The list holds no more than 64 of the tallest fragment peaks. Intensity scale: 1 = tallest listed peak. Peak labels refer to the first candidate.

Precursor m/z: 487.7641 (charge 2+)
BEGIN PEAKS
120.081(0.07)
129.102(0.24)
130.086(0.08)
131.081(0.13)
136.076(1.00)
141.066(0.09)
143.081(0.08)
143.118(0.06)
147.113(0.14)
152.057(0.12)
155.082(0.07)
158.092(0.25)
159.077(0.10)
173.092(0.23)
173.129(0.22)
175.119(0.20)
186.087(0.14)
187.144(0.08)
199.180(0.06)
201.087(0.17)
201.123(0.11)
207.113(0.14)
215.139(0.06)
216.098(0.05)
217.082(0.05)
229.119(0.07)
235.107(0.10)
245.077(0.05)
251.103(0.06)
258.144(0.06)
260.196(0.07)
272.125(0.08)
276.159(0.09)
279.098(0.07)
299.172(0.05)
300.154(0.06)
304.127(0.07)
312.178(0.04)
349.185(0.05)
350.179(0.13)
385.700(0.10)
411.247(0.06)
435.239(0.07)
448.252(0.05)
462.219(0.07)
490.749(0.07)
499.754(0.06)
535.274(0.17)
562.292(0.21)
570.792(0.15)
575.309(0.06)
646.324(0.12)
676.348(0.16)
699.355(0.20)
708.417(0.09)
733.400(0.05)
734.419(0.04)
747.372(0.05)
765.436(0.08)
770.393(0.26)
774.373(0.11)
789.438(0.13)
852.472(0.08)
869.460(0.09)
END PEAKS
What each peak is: 147.113 [y1+], 276.159 [y2+], 462.219 [y4+], 575.309 [y5+], 676.348 [y6+], 789.438 [y7+], 186.087 [b2+], 299.172 [b3+], 699.355 [b7+], 129.102 [y1-H2O+], 130.086 [y1-NH3+], 258.144 [y2-H2O+], 158.092 [a2+]
Leading candidate: NALTLADEK, probability 99%
Molecular formula: C41H71N11O16
Calculated mass: 973.5080 Da
Precursor mass error: +5.8 ppm
Intensity explained: 22%
Observed mass: 973.514 Da
Order not fixed by the main ion series: N1-A2, A6-D7
Likely co-fragmented peptide: AEYDESGPSIVHR, charge 3, m/z 487.23; its peaks: 175.119 [y1+], 201.087 [b2+], 312.178 [y2+], 411.247 [y3+], 708.417 [y6+], 765.436 [y7+], 852.472 [y8+]

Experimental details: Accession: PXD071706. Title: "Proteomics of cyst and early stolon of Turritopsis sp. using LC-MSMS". The sample: organism: Turritopsis sp; material: cyst; treatment: mechanical injury. The digesting enzyme was trypsin. The fragmentation method was HCD, and the measurements were made on LTQ Orbitrap.